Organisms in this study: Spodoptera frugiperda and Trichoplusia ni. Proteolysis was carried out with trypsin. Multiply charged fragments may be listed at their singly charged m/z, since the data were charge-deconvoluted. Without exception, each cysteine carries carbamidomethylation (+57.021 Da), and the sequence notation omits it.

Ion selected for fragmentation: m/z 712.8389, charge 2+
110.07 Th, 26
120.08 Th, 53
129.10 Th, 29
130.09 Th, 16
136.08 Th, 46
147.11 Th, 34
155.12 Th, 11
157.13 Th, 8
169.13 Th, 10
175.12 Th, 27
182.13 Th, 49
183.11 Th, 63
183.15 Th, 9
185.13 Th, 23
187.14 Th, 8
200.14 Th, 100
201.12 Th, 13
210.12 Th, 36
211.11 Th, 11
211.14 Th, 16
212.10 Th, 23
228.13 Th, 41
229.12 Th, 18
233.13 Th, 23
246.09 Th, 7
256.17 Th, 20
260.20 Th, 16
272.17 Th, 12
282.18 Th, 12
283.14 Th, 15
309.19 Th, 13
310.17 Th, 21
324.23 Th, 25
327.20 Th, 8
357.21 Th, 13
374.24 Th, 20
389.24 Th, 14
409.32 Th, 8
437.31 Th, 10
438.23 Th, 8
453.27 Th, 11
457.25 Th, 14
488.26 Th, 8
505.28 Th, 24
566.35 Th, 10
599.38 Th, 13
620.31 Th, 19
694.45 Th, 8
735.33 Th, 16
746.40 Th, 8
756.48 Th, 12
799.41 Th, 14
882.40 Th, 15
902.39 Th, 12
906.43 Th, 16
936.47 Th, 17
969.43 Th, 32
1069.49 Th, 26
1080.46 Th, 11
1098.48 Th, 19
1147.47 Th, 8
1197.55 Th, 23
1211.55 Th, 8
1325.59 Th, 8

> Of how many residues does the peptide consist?
It contains 12 residues.

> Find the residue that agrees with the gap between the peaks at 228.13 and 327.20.
The peaks are 99.07 apart, matching valine (V) with residue mass 99.07.

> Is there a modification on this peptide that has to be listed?
No reportable modification.

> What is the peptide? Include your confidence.
#1 QVVESFDDMNLK | near certain, 99%

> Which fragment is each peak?
147.11: y1, 260.20: y2, 374.24: y3, 505.28: y4, 620.31: y5, 735.33: y6, 882.40: y7, 969.43: y8, 1098.48: y9, 1197.55: y10, 228.13: b2, 327.20: b3, 129.10: y1-H2O, 130.09: y1-NH3, 357.21: y3-NH3, 488.26: y4-NH3, 1080.46: y9-H2O, 210.12: b2-H2O, 211.11: b2-NH3, 309.19: b3-H2O, 310.17: b3-NH3, 902.39: b8-H2O, 1147.47: b10-H2O, 200.14: a2, 201.12: internal VE-CO, 229.12: internal VE, 246.09: internal MN, 120.08: imm(F)

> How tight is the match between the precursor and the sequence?
The calculated m/z equals 712.8399; accordingly, the error equals -1.5 ppm.